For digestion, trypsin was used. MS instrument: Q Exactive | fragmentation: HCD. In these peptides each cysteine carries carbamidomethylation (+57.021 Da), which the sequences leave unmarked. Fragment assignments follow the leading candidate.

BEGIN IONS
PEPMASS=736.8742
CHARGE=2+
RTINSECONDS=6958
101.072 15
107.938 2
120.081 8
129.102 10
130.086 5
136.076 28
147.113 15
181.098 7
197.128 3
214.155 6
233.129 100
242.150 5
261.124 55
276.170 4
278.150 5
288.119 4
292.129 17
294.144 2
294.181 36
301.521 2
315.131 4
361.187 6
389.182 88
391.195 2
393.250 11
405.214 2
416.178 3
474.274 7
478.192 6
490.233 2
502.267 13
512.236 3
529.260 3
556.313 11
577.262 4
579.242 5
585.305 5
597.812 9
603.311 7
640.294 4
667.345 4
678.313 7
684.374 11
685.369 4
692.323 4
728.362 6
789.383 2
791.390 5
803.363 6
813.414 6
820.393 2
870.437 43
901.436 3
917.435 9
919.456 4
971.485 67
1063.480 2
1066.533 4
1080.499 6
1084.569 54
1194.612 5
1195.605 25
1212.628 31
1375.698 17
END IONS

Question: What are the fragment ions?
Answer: 101.072 -> Imm-Q; 120.081 -> Imm-F; 129.102 -> y1-H2O+; 130.086 -> y1-NH3+; 136.076 -> Imm-Y; 147.113 -> y1+; 214.155 -> int. QL-CO; 233.129 -> a2+; 242.150 -> int. QL; 261.124 -> b2+; 276.170 -> y2-H2O+; 288.119 -> int. TGE; 292.129 -> int. YQ; 294.181 -> y2+; 315.131 -> int. GEQ; 361.187 -> a3+; 389.182 -> b3+; 391.195 -> int. QYV; 393.250 -> y3+; 405.214 -> int. YQL; 416.178 -> int. TGEQ; 474.274 -> a4+; 478.192 -> int. GEQY; 502.267 -> b4+; 556.313 -> y4+; 585.305 -> b5-H2O+; 597.812 -> y10-H2O++; 603.311 -> b5+; 667.345 -> y5-NH3+; 684.374 -> y5+; 728.362 -> precursor-NH3++; 789.383 -> b7+; 813.414 -> y6+; 870.437 -> y7+; 917.435 -> b8+; 971.485 -> y8+; 1063.480 -> b9-NH3+; 1080.499 -> b9+; 1084.569 -> y9+; 1194.612 -> y10-H2O+; 1195.605 -> y10-NH3+; 1212.628 -> y10+; 1375.698 -> y11+

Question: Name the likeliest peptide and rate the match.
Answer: PYQLTGEQYVFK
Posterior probability: 99%

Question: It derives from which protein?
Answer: Cathepsin D (CTSD, Q05744, Gallus gallus), residues 334 to 345.

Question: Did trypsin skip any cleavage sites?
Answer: It has none.

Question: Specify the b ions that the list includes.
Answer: b2, b3, b4, b5, b7, b8 and b9.